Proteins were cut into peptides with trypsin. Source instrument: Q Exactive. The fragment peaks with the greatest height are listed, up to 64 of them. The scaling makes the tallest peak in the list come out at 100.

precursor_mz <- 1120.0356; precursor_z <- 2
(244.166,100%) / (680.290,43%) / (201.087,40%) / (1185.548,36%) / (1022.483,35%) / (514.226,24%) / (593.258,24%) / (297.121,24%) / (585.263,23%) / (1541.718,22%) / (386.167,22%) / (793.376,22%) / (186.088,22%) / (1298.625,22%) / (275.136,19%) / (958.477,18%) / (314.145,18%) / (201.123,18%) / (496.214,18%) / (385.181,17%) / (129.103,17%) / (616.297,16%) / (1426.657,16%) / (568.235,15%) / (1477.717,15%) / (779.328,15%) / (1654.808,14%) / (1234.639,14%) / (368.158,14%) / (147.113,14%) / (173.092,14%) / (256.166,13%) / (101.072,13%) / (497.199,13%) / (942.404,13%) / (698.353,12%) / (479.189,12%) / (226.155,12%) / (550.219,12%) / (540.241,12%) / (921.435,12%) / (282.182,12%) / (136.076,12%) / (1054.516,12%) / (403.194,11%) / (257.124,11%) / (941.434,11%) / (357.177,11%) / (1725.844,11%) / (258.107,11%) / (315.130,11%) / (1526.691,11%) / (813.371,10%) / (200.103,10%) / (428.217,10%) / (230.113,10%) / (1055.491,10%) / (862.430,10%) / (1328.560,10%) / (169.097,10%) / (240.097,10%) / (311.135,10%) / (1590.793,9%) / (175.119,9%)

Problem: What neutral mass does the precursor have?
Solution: 2238.057 Da, i.e. (m/z − 1.00728) × 2.

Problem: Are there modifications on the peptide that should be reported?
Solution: Yes, it carries oxidation on M17.

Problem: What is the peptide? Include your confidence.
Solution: {"AEGQQALDQLYTQLSSM[Oxidation]DPK": "99%"}

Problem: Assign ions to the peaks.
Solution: 101.072 Q immonium; 129.103 y1-H2O+; 136.076 Y immonium; 147.113 y1+; 173.092 a2+; 186.088 internal GQ; 200.103 internal QA; 201.087 b2+; 201.123 internal LS; 226.155 y2-H2O+; 230.113 a3+; 240.097 b3-H2O+; 244.166 y2+; 257.124 internal QQ; 258.107 b3+; 297.121 internal EGQ-H2O; 314.145 internal GQQ; 315.130 internal EGQ; 357.177 internal LDQ; 368.158 b4-H2O+; 385.181 internal GQQA; 386.167 b4+; 428.217 internal QALD; 496.214 b5-H2O+; 497.199 b5-NH3+; 514.226 b5+; 568.235 b6-NH3+; 585.263 b6+; 593.258 y5+; 616.297 y6-CH4SO+; 680.290 y6+; 698.353 b7+; 793.376 y7+; 813.371 b8+; 921.435 y8+; 941.434 b9+; 1022.483 y9+; 1054.516 b10+; 1185.548 y10+; 1234.639 y11-CH4SO+; 1298.625 y11+; 1477.717 y13-CH4SO+; 1541.718 y13+; 1590.793 y14-CH4SO+; 1654.808 y14+; 1725.844 y15+

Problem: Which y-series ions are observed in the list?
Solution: y1, y2, y5, y6, y7, y8, y9, y10, y11, y13, y14 and y15.

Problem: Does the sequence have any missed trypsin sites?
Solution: The peptide contains none.

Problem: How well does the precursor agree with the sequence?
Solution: By calculation the m/z is 1120.0310, which means an error of +4.1 ppm.

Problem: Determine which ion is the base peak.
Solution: The peak at m/z 244.166 is assigned to y2+, which represents the last 2 residues (PK), charge 1+.